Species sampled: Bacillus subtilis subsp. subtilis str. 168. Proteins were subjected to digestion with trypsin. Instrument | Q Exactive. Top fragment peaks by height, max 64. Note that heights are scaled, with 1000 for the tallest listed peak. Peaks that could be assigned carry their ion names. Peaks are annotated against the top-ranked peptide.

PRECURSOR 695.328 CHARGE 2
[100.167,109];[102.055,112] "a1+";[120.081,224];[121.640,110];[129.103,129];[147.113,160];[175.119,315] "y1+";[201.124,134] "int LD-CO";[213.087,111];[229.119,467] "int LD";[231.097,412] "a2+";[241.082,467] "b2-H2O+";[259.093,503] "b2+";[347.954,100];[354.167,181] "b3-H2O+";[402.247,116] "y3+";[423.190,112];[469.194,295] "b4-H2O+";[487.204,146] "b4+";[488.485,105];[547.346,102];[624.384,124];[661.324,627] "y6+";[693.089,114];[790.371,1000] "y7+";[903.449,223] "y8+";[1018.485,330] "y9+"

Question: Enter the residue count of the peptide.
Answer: Residue count: 12.

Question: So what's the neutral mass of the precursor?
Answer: 1388.641 Da = 2 × (m/z − 1.00728).

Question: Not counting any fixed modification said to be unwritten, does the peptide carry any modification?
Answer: None.

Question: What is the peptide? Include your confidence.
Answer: EELDLESGDQVR, high